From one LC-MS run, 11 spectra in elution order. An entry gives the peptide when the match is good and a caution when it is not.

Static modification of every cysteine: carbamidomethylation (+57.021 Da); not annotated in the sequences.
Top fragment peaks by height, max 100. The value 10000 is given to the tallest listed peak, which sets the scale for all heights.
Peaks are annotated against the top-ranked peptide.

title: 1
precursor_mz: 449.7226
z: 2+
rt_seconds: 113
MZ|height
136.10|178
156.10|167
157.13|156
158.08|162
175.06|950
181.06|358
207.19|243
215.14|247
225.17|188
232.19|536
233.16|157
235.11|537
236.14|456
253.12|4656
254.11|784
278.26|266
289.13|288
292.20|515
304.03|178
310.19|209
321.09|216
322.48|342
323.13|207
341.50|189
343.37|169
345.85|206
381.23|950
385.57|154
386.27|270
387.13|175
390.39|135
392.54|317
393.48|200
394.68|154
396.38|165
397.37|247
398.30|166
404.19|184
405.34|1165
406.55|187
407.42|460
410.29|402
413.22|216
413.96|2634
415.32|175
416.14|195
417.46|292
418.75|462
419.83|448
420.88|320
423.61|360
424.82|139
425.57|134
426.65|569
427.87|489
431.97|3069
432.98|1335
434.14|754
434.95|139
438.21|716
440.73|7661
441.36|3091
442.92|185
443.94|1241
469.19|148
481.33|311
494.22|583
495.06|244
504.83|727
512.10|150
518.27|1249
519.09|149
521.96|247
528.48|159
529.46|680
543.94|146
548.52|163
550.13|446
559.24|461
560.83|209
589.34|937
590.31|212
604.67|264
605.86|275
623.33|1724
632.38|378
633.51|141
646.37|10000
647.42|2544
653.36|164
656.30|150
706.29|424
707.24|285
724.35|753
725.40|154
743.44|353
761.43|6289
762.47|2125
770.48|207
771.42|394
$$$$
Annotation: 175.06 y1 +R; 405.34 y3 +TE; 518.27 y4 +I; 589.34 y5 +A; 646.37 y6 +G; 761.43 y7 +D; 253.12 b2 +HD; 310.19 b3 +G; 494.22 b5 +AI; 724.35 b7 +TE; 743.44 y7-H2O; 235.11 b2-H2O; 292.20 b3-H2O; 706.29 b7-H2O; 381.23 b4 or y7 2+; 440.73 p-H2O 2+; 495.06 b5 iso1; 519.09 y4 iso1; 590.31 y5 iso1; 647.42 y6 iso1; 725.40 b7 iso1; 762.47 y7 iso1
Call: HDGAITER
Est. probability: 0.99
Next best: none in contention
Modifications: none
Precursor mass error: +0.2 ppm
Organism: Homo sapiens
Precursor neutral mass: 897.431 Da
Residues whose order the peaks leave open: T6-E7

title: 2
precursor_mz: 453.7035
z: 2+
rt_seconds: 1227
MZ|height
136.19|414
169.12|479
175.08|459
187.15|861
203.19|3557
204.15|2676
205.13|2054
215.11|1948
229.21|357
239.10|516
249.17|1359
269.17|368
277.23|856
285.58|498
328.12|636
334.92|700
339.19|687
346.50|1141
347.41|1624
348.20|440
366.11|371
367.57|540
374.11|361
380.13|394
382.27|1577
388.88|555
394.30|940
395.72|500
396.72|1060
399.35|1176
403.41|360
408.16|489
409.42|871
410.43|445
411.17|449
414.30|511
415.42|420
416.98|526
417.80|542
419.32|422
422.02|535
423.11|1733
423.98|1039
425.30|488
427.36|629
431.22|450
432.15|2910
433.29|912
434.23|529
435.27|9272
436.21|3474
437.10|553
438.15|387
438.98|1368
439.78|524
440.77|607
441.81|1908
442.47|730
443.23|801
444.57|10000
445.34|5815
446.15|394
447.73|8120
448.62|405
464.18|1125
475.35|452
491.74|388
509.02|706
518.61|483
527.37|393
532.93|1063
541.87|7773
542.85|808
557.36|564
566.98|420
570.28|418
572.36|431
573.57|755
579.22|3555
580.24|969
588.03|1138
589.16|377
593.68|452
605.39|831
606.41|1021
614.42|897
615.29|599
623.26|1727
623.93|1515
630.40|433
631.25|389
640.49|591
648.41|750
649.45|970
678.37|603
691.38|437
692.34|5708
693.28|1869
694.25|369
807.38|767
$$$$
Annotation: 175.08 y1 +R; 464.18 y3 +EC; 579.22 y4 +D; 692.34 y5 +I; 807.38 y6 +D; 215.11 b2 +VD; 328.12 b3 +I; 443.23 b4 +D; 572.36 b5 +E; 425.30 b4-H2O; 187.15 a2; 444.57 p-H2O 2+; 580.24 y4 iso1; 693.28 y5 iso1
Call: VDIDECR
Est. probability: 0.99
Next best: none in contention
Modifications: only the fixed ones
Precursor mass error: +1.3 ppm
Precursor neutral mass: 905.392 Da
Residues whose order the peaks leave open: none

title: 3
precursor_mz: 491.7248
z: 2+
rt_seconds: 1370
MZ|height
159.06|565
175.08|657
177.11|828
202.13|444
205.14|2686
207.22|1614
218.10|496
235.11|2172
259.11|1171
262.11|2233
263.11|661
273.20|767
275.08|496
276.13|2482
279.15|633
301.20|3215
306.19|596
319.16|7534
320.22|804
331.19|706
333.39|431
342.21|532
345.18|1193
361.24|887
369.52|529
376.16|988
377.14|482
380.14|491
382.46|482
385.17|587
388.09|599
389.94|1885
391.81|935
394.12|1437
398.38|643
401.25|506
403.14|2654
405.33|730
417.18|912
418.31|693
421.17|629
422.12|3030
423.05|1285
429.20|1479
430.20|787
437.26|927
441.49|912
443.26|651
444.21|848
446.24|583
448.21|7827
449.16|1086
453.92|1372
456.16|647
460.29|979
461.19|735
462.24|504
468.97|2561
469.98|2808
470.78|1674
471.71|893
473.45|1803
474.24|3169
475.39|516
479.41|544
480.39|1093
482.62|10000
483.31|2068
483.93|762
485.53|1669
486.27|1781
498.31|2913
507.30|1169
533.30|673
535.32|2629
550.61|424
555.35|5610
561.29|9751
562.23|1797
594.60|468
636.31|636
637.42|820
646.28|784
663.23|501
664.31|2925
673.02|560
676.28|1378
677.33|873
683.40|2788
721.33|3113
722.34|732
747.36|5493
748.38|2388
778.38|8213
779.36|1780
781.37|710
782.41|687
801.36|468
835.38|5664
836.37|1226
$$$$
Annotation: 175.08 y1 +R; 319.16 y3 +GS; 448.21 y4 +E; 561.29 y5 +L; 721.33 y6 +C; 361.24 y6 2+; 778.38 y7 +G; 835.38 y8 +G; 205.14 b2 +FG; 422.12 b4 +GC; 535.32 b5 +L; 664.31 b6 +E; 301.20 y3-H2O; 646.28 b6-H2O; 177.11 a2; 636.31 a6; 262.11 y2 or b3; 482.62 p-H2O 2+; 449.16 y4 iso1; 562.23 y5 iso1; 722.34 y6 iso1; 779.36 y7 iso1; 836.37 y8 iso1
Call: FGGCLEGSR
Est. probability: 0.99
Next best: none in contention
Modifications: only the fixed ones
Precursor mass error: +1.3 ppm
Organism: Homo sapiens
Precursor neutral mass: 981.435 Da
Residues whose order the peaks leave open: G7-S8

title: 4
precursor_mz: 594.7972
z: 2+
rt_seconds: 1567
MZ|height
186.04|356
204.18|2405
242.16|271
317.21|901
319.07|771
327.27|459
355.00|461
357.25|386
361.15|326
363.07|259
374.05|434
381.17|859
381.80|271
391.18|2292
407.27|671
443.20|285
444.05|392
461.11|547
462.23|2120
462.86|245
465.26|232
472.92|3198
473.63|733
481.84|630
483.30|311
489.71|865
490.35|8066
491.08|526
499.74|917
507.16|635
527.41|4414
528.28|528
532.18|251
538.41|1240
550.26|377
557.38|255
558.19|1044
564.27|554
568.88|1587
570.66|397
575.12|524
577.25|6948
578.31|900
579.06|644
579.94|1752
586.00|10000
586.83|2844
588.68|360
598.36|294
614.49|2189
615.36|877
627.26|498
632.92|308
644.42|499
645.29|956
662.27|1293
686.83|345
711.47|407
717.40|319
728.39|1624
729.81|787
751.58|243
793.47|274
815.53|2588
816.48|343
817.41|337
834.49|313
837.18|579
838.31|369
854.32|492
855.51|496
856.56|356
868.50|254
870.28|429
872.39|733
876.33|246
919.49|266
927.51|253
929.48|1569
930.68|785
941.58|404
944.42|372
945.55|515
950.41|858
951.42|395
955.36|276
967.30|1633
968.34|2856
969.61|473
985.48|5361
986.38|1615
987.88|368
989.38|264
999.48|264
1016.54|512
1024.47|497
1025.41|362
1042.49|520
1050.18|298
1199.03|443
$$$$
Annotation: 204.18 y2 +GK; 317.21 y3 +L; 527.41 y5 +PL; 614.49 y6 +S; 728.39 y7 +N; 815.53 y8 +S; 929.48 y9 +N; 1016.54 y10 +S; 461.11 b5; 662.27 b7 +NS; 872.39 b9 +PL; 985.48 b10 +L; 1042.49 b11 +G; 711.47 y7-NH3; 242.16 b3-H2O; 443.20 b5-H2O; 558.19 b6-NH3; 645.29 b7-NH3; 854.32 b9-H2O; 1024.47 b11-H2O; 586.00 p-H2O 2+; 528.28 y5 iso1; 615.36 y6 iso1; 816.48 y8 iso1; 930.68 y9 iso1; 986.38 b10 iso1
Call: N[Deamidated]GSNSNSPLLGK
Est. probability: 0.95
Next best: none in contention
Modifications: deamidation on N1
Precursor mass error: +1.4 ppm
Organism: Homo sapiens
Precursor neutral mass: 1187.580 Da
Residues whose order the peaks leave open: N1-G2, P8-L9

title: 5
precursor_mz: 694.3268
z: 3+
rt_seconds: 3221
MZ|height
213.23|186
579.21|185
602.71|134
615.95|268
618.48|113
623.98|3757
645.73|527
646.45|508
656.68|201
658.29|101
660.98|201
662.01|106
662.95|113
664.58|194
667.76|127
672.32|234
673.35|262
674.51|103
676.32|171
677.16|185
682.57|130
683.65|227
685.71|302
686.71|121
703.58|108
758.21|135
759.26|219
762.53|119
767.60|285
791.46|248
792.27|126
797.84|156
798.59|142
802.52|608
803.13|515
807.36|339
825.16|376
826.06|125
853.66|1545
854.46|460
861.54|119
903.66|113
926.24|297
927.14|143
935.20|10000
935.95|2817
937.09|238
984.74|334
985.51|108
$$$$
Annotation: 673.35 y5; 645.73 y11 2+; 767.60 y13 2+ +QD; 825.16 y14 2+ +D; 853.66 y15 2+ +G; 935.20 y16 2+ +Y; 623.98 y16 3+; 984.74 y17 2+ +V; 791.46 b7; 674.51 y5 iso1; 792.27 b7 iso1
Call: IVYGDQDPM[Oxidation]GQTSFEHLK
Est. probability: 0.95
Next best: none in contention
Modifications: oxidation on M9
Precursor mass error: +0.7 ppm
Organism: Homo sapiens
Precursor neutral mass: 2079.959 Da
Residues whose order the peaks leave open: Q6-D7, P8-S13, F14-K18

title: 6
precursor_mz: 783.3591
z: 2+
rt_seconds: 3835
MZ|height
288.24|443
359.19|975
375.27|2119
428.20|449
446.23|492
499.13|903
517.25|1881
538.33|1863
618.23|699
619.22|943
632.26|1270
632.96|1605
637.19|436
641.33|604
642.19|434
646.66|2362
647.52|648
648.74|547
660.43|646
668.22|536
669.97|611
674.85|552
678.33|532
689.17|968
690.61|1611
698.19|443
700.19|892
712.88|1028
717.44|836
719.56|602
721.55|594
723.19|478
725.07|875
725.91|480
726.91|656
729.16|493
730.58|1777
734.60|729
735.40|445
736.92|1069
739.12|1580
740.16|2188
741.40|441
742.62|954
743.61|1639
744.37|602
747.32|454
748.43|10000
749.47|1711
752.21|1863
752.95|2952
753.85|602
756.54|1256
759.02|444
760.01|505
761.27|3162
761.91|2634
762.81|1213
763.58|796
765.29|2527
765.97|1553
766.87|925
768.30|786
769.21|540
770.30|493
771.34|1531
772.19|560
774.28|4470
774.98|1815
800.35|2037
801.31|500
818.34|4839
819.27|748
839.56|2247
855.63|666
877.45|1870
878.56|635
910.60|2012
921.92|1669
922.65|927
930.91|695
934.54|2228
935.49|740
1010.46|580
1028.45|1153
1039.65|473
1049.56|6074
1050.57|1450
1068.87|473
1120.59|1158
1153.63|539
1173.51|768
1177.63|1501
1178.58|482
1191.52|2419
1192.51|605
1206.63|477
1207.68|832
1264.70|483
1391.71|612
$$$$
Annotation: 288.24 y2 +IR; 375.27 y3 +S; 538.33 y4 +Y; 748.43 y6 +PL; 877.45 y7 +E; 934.54 y8 +G; 1049.56 y9 +N[Deamidated]; 1120.59 y10 +A; 1177.63 y11 +G; 1264.70 y12 +S; 632.96 y12 2+; 690.61 y13 2+ +D; 446.23 b5; 517.25 b6 +A; 632.26 b7 +N[Deamidated]; 689.17 b8 +G; 818.34 b9 +E; 1028.45 b11 +PL; 1191.52 b12 +Y; 1391.71 b14 +SI; 428.20 b5-H2O; 499.13 b6-H2O; 800.35 b9-H2O; 1010.46 b11-H2O; 1173.51 b12-H2O; 774.28 p-H2O 2+; 749.47 y6 iso1; 819.27 b9 iso1; 878.56 y7 iso1; 935.49 y8 iso1; 1050.57 y9 iso1; 1178.58 y11 iso1; 1192.51 b12 iso1
Call: DADSGAN[Deamidated]GEPLYSIR
Est. probability: 0.99
Next best: none in contention
Modifications: deamidation on N7
Precursor mass error: +2.0 ppm
Organism: Homo sapiens
Precursor neutral mass: 1564.704 Da
Residues whose order the peaks leave open: D1-A2, P10-L11

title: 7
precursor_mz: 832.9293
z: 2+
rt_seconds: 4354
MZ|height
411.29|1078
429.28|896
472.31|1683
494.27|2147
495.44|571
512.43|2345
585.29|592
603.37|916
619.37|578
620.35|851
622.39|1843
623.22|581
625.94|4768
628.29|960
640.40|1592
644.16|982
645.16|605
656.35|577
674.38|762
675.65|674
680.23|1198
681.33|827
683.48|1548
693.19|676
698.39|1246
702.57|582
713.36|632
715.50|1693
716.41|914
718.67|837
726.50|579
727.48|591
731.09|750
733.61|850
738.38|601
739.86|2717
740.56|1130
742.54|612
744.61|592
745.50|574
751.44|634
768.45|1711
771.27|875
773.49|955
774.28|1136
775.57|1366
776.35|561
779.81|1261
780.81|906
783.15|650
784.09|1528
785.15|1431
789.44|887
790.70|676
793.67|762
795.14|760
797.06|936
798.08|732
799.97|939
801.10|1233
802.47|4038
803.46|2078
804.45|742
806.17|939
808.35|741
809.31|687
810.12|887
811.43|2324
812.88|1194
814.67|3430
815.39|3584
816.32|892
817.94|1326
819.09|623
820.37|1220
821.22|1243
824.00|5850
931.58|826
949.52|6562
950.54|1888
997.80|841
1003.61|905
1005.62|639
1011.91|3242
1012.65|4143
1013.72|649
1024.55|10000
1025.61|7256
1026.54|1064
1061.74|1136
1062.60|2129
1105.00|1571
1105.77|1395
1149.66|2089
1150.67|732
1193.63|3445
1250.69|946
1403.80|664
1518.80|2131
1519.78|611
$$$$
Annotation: 472.31 y4; 628.29 y5 +R; 715.50 y6 +S; 802.47 y7 +S; 949.52 y8 +F; 1062.60 y9 +I; 1149.66 y10 +S; 1250.69 y11 +T; 625.94 y11 2+; 683.48 y12 2+ +N[Deamidated]; 603.37 b6; 1193.63 b11; 1403.80 b13 +PI; 1518.80 b14 +D; 931.58 y8-H2O; 674.38 y12-H2O 2+; 585.29 b6-H2O; 698.39 b7-H2O or y6-NH3; 824.00 p-H2O 2+; 803.46 y7 iso1; 1150.67 y10 iso1; 1519.78 b14 iso1
Call: GELN[Deamidated]TSIFSSRPIDK
Est. probability: 0.99
Next best: none in contention
Modifications: deamidation on N4
Precursor mass error: +1.4 ppm
Organism: Homo sapiens
Precursor neutral mass: 1663.844 Da
Residues whose order the peaks leave open: G1-L3, P12-I13

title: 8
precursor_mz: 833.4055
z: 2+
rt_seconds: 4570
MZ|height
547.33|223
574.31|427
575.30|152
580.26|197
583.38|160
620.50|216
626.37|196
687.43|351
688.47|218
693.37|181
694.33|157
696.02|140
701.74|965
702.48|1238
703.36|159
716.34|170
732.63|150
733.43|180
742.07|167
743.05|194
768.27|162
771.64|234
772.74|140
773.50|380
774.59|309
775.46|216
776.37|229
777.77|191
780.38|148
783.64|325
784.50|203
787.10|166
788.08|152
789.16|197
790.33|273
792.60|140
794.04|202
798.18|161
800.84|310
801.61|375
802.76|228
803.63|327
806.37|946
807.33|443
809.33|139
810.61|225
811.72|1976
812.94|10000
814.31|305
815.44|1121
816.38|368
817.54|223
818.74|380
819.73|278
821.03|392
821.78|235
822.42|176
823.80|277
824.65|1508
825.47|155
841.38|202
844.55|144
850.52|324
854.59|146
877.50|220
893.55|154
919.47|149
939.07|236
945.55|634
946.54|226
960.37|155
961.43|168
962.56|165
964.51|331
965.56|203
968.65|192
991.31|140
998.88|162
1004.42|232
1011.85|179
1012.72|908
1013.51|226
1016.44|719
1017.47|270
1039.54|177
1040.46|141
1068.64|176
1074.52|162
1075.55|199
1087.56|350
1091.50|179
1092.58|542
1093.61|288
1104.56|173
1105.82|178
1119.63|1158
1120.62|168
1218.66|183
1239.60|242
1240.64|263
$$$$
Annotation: 574.31 y5; 687.43 y6 +I; 850.52 y7 +Y; 964.51 y8 +N; 1092.58 y9 +Q; 1239.60 y10 +M[Oxidation]; 701.74 y11 2+ +Y; 815.44 b6; 575.30 y5 iso1; 816.38 b6 iso1; 965.56 y8 iso1; 1093.61 y9 iso1
Call: VYYM[Oxidation]QNYINEALK as its M+1 isotope
Est. probability: 0.99
Next best: none in contention
Modifications: oxidation on M4
Organism: Homo sapiens
Precursor neutral mass: 1664.796 Da (M+1 peak)
Residues whose order the peaks leave open: V1-Y2, N9-K13

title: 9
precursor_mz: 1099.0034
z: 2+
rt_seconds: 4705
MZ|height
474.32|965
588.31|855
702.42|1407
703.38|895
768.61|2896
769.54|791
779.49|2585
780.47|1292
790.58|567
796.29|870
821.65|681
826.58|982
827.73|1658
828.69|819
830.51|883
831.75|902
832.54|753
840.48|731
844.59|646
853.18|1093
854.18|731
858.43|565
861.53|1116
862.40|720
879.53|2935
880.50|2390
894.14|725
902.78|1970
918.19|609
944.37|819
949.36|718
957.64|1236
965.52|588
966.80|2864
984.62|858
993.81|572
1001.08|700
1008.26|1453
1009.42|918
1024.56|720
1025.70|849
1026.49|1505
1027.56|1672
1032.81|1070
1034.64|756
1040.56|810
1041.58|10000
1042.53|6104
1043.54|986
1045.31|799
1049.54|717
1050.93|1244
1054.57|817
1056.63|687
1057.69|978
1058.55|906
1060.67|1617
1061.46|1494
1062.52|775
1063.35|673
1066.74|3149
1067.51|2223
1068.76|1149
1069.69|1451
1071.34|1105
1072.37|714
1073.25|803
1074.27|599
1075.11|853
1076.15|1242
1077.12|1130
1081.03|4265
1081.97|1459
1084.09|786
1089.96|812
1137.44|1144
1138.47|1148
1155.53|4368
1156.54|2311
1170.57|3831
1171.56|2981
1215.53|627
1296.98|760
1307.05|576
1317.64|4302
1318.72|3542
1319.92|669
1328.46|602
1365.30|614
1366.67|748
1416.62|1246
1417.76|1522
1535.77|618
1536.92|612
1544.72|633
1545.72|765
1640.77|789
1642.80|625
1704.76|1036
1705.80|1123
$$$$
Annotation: 588.31 y4; 702.42 y5 +N; 830.51 y6 +Q; 944.37 y7 +N; 1041.58 y8 +P; 1170.57 y9 +E; 1317.64 y10 +M[Oxidation]; 1416.62 y11 +V; 1544.72 y12 +Q; 853.18 y13 2+ +C; 879.53 b7; 1026.49 b8 +M[Oxidation]; 1155.53 b9 +E; 1366.67 b11 +PN; 1024.56 y8-NH3; 861.53 b7-H2O; 1137.44 b9-H2O; 1138.47 b9-NH3; 474.32 y3 or b4-H2O; 1704.76 y13 or b14-H2O; 1042.53 y8 iso1; 1156.54 b9 iso1; 1171.56 y9 iso1; 1318.72 y10 iso1
Call: TYQVCQVM[Oxidation]EPNQNNWLR as its M+1 isotope
Est. probability: 0.99
Next best: none in contention
Modifications: oxidation on M8
Organism: Homo sapiens
Precursor neutral mass: 2195.992 Da (M+1 peak)
Residues whose order the peaks leave open: T1-V4, N14-R17

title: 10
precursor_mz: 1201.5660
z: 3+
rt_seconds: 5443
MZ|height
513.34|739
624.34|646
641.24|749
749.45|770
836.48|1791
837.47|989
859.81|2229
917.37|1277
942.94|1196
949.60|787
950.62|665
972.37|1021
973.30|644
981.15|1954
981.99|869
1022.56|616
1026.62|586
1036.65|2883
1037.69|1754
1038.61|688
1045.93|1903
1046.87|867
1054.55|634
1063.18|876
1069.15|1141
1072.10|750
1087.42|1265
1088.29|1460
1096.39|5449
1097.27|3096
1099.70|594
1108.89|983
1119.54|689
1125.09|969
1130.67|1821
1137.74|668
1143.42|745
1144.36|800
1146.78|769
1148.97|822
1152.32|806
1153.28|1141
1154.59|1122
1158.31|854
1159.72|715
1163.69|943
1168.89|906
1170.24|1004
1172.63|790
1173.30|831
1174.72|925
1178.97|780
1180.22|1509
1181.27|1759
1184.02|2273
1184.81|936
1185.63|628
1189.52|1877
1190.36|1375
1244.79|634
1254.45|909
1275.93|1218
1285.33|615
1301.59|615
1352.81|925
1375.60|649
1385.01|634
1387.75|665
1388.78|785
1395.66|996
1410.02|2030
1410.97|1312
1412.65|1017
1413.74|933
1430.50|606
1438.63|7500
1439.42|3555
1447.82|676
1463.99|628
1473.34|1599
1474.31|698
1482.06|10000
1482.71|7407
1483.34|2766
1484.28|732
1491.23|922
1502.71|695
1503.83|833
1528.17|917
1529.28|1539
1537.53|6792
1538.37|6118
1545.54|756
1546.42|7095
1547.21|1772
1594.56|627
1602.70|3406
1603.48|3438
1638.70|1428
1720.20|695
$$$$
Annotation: 749.45 y7; 836.48 y8 +S; 949.60 y9 +L; 1036.65 y10 +S; 1387.75 y13 +STY; 1502.71 y14 +D; 917.37 y17 2+ +DSK; 981.15 y18 2+ +Q; 1045.93 y19 2+ +E; 1096.39 y20 2+ +T; 1189.52 y22 2+ +SV; 1352.81 y25 2+ +SQ[Ammonia-loss]E; 1410.02 y26 2+ +N; 1438.63 y27 2+ +G; 1482.06 y28 2+ +S; 1602.70 y30 2+ +LQ; 1168.89 y33 3+ +DNA; 513.34 b5; 641.24 b6 +Q; 1412.65 b14; 1108.89 b21 2+; 1152.32 b22 2+ +S; 1180.22 y22-H2O 2+; 624.34 b6-NH3; 1395.66 b14-NH3; 837.47 y8 iso1; 1037.69 y10 iso1; 1413.74 b14 iso1
Call: VDNALQSGNSQ[Ammonia-loss]ESVTEQDSKDSTYSLSSTLTLSK
Est. probability: 0.30
Next best: VDNALQSGN[Ammonia-loss]SQESVTEQDSKDSTYSLSSTLTLSK 0.30; VDNALQSGNSQESVTEQ[Ammonia-loss]DSKDSTYSLSSTLTLSK 0.15
Precursor neutral mass: 3601.676 Da

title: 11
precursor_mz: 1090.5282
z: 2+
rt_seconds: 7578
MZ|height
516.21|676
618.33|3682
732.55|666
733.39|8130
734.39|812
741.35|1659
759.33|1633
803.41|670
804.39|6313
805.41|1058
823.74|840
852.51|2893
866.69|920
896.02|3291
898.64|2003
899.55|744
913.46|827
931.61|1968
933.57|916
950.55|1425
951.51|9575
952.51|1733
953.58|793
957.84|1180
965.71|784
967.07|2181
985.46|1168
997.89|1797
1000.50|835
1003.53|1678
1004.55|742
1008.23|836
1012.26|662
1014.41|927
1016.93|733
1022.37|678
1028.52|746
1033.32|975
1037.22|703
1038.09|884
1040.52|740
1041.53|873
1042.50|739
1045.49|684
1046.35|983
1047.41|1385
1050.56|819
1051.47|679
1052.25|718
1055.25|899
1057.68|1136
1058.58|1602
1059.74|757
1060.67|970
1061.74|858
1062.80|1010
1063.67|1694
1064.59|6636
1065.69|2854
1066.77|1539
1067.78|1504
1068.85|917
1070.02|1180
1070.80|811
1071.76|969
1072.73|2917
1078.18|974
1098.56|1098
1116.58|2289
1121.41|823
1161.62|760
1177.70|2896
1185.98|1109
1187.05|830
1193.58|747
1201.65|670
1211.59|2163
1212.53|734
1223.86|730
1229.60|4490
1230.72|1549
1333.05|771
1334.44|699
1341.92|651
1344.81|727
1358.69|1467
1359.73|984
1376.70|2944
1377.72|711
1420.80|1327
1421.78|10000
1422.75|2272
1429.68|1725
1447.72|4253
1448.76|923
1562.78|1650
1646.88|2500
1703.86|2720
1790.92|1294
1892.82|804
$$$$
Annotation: 618.33 y5; 733.39 y6 +N[Deamidated]; 804.39 y7 +A; 951.51 y8 +F; 1064.59 y9 +L; 1177.70 y10 +L; 1421.78 y12 +PF; 1646.88 y14 +PQ; 1703.86 y15 +G; 852.51 y15 2+; 1790.92 y16 +S; 896.02 y16 2+; 931.61 y17 2+ +A; 967.07 y18 2+ +A; 759.33 b8; 1003.53 b10 +PF; 1116.58 b11 +L; 1229.60 b12 +L; 1376.70 b13 +F; 1447.72 b14 +A; 1562.78 b15 +N[Deamidated]; 1892.82 b18 +SQD; 516.21 b6-H2O; 741.35 b8-H2O; 985.46 b10-H2O; 1098.56 b11-H2O; 1211.59 b12-H2O; 1358.69 b13-H2O; 1429.68 b14-H2O; 1201.65 a12; 734.39 y6 iso1; 805.41 y7 iso1; 952.51 y8 iso1; 1004.55 b10 iso1; 1065.69 y9 iso1; 1230.72 b12 iso1; 1359.73 b13-H2O iso1; 1377.72 b13 iso1; 1422.75 y12 iso1; 1448.76 b14 iso1
Call: SCAASGPQPFLLFAN[Deamidated]SQDIR
Est. probability: 0.98
Next best: none in contention
Modifications: deamidation on N15
Precursor mass error: +2.3 ppm
Organism: Homo sapiens
Precursor neutral mass: 2179.042 Da
Residues whose order the peaks leave open: S1-C2, P7-Q8, P9-F10, S16-D18, I19-R20

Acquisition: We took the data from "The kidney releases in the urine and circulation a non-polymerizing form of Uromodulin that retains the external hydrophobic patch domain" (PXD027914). The sample derives from Homo sapiens. Enzyme used for proteolysis: trypsin. Fragmentation method: CID. MS2 resolution: low (0.5 m/z tolerance).